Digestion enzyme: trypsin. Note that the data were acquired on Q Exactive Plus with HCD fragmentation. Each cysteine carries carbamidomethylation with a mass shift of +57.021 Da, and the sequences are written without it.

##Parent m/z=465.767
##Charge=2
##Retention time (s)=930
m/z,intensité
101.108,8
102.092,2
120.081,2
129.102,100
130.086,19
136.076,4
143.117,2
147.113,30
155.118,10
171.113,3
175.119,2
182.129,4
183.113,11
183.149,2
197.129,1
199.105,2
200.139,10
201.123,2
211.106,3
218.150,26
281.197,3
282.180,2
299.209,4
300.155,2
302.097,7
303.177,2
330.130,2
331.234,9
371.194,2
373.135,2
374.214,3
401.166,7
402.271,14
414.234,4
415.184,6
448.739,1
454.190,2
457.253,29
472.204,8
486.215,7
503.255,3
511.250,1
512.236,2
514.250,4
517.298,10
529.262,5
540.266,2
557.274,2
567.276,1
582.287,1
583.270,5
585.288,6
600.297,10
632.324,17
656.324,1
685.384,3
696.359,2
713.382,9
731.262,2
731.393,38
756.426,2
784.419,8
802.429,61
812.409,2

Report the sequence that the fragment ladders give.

Precursor neutral mass is 929.519 Da (m/z 465.767, charge state 2+).

y series, C-terminal end first, starting from the mass of water plus a proton (19.018):
y1 147.113: +128.095 = K
y2 218.150: +71.037 = A
y3 331.234: +113.084 = L/I
y4 402.271: +71.037 = A
y5 517.298: +115.027 = D
y6 632.324: +115.026 = D
y7 731.393: +99.069 = V
y8 802.429: +71.036 = A
Going from the last y ion to the whole peptide (MH+): 128.10 = K

b series, N-terminal residue first, counted from a proton (1.007):
b2 200.139: +199.132 = a gap that fits A + K (order open)
b3 299.209: +99.070 = V
b4 414.234: +115.025 = D
b5 529.262: +115.028 = D
b6 600.297: +71.035 = A
b7 713.382: +113.085 = L/I
b8 784.419: +71.037 = A
Step from the final b ion to the whole peptide (MH+ - H2O): 128.10 = K

We match the spectrum to KAVDDALAK, calculated mass 929.518 Da. Telling L from I takes more than these masses.

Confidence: 99%
Marked peaks: y1+ +K = 147.11, y2+ +A = 218.15, y3+ +L = 331.23, y4+ +A = 402.27, y5+ +D = 517.30, y6+ +D = 632.32, y7+ +V = 731.39, y8+ +A = 802.43, b2+ +KA = 200.14, b3+ +V = 299.21, b4+ +D = 414.23, b5+ +D = 529.26, b6+ +A = 600.30, b7+ +L = 713.38, b8+ +A = 784.42, y1-H2O+ = 129.10, y1-NH3+ = 130.09, y2-NH3+ = 201.12, b2-H2O+ = 182.13, b2-NH3+ = 183.11, b3-H2O+ = 281.20, b3-NH3+ = 282.18, b4-NH3++ = 199.11, b5-H2O+ = 511.25, b5-NH3+ = 512.24, b6-H2O+ = 582.29, b6-NH3+ = 583.27, b7-NH3+ = 696.36, a1+ = 101.11, a7+ = 685.38, a8+ = 756.43, p-NH3++ = 457.25, AV-CO internal = 143.12, AV internal = 171.11, DAL internal = 300.16, DDA internal = 302.10, VDD internal = 330.13, DALA internal = 371.19, AVDD internal = 401.17, DDAL internal = 415.18